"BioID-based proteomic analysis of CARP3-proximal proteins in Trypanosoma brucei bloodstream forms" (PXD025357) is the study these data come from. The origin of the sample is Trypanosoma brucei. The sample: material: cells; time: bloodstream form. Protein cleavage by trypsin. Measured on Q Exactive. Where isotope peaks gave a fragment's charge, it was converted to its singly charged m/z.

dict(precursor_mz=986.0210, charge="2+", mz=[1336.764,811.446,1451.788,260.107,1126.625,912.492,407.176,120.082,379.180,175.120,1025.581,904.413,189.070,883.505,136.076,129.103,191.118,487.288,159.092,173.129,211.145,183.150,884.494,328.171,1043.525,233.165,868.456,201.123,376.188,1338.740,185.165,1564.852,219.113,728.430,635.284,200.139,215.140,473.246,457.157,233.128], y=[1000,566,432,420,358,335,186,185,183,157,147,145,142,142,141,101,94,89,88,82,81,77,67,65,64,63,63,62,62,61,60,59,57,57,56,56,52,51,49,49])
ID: GMAFIDPITLTPQLSNPR (99%)
Mods: none
Calculated monoisotopic mass: 1970.0295 Da
Precursor error: -1.1 ppm
Intensity explained: 77%
Observed mass: 1970.027 Da
Residues the ladder does not order: G1-M2, P7-I8, P12-L14, S15-P17
Annotation: imm(F) 120.082, int. LS-CO 173.129, y1 175.120, int. PI-CO 183.150, b2 189.070, int. AF-CO 191.118, int. LS 201.123, int. PI 211.145, int. IT 215.140, int. AF 219.113, b3 260.107, int. FID 376.188, a4 379.180, b4 407.176, y4 473.246, b6 635.284, y7 811.446, y8 912.492, y9 1025.581, y10 1126.625, y12 1336.764, y13 1451.788